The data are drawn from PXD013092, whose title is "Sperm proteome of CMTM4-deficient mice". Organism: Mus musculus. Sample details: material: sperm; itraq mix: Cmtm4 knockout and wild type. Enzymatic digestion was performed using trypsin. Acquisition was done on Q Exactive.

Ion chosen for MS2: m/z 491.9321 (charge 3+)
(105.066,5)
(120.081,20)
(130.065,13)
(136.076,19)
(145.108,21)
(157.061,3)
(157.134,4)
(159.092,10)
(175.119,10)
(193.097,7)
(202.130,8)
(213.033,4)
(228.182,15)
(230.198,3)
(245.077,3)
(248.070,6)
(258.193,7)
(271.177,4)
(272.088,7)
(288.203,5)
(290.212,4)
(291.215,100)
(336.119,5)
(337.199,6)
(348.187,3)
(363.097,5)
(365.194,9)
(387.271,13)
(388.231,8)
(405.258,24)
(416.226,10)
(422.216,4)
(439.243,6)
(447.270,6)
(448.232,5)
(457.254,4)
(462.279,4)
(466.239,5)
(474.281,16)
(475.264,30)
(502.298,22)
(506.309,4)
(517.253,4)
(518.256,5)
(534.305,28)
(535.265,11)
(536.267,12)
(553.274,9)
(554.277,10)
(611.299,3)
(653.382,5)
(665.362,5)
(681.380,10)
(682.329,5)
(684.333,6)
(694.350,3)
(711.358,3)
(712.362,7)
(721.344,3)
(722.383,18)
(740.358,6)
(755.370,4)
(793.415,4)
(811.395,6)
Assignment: [+144.1021]-LFEFAGYDVLR (confidence 0.99)
Theoretical neutral mass: 1472.7786 Da
Matched intensity: 35%
Bond coverage: 10 of 10
Order not fixed by the main ion series: none
Assigned peaks:
(105.066,5) <none>
(120.081,20) <Imm-F>
(130.065,13) <none>
(136.076,19) <Imm-Y>
(145.108,21) <cleaved tag>
(157.061,3) <none>
(157.134,4) <none>
(159.092,10) <none>
(175.119,10) <y1>
(193.097,7) <none>
(202.130,8) <none>
(213.033,4) <none>
(228.182,15) <none>
(230.198,3) <a1>
(245.077,3) <none>
(248.070,6) <none>
(258.193,7) <b1>
(271.177,4) <y2-NH3>
(272.088,7) <none>
(288.203,5) <y2>
(290.212,4) <none>
(291.215,100) <none>
(336.119,5) <internal GYD>
(337.199,6) <none>
(348.187,3) <none>
(363.097,5) <none>
(365.194,9) <none>
(387.271,13) <y3>
(388.231,8) <none>
(405.258,24) <b2>
(416.226,10) <none>
(422.216,4) <none>
(439.243,6) <none>
(447.270,6) <none>
(448.232,5) <none>
(457.254,4) <none>
(462.279,4) <none>
(466.239,5) <none>
(474.281,16) <none>
(475.264,30) <none>
(502.298,22) <y4>
(506.309,4) <a3>
(517.253,4) <none>
(518.256,5) <none>
(534.305,28) <b3>
(535.265,11) <y9^2>
(536.267,12) <none>
(553.274,9) <none>
(554.277,10) <none>
(611.299,3) <none>
(653.382,5) <none>
(665.362,5) <y5>
(681.380,10) <none>
(682.329,5) <none>
(684.333,6) <none>
(694.350,3) <none>
(711.358,3) <none>
(712.362,7) <none>
(721.344,3) <none>
(722.383,18) <y6>
(740.358,6) <none>
(755.370,4) <none>
(793.415,4) <y7>
(811.395,6) <none>